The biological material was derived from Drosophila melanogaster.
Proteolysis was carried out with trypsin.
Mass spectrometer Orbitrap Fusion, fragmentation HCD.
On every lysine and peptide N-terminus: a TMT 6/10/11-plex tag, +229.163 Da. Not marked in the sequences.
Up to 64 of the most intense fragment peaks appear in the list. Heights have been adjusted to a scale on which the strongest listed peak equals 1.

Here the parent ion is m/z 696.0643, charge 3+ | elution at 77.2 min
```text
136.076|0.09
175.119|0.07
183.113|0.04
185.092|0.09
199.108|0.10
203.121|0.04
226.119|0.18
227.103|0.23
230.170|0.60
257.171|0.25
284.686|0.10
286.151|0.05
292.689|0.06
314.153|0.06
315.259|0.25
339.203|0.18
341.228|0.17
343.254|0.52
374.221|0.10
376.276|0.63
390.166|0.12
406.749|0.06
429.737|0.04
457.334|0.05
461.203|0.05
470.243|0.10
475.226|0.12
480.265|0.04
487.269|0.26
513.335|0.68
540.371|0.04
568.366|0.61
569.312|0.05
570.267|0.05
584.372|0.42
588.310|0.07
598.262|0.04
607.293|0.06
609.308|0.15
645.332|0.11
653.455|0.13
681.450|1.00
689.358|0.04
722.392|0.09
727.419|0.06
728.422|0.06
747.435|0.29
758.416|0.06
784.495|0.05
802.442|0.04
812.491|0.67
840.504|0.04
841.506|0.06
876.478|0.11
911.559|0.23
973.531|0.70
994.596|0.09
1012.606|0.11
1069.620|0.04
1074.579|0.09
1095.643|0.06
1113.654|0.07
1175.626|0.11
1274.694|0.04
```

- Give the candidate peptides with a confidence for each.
  IPQLMVTTPEYAHK
How sure: 99%

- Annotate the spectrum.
  136.076,immonium Y
199.108,TP internal
226.119,PQ internal
227.103,PE internal
230.170,cleaved tag
257.171,y2++
292.689,y3++
315.259,a1
339.203,PQL internal
343.254,b1
374.221,y4++
376.276,y1
390.166,PEY internal
429.737,y5-H2O++
461.203,PEYA internal
470.243,PQLM internal
487.269,y6++
513.335,y2
540.371,a3
568.366,b3
569.312,PQLMV internal
584.372,y3
588.310,y8++
598.262,PEYAH internal
653.455,a4
681.450,b4
747.435,y4
784.495,a5
812.491,b5
876.478,y5
911.559,b6
973.531,y6
994.596,b7-H2O
1012.606,b7
1074.579,y7
1095.643,b8-H2O
1113.654,b8
1175.626,y8
1274.694,y9

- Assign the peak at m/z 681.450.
  It is b4 at m/z 681.450: the first 4 residues (IPQL), charge 1+.

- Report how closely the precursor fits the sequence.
  The computed m/z is 696.0639; the error is therefore +0.6 ppm.

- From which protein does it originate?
  Probable cytochrome P450 28d1 (Cyp28d1, Q9VMT5), residues 81 to 94.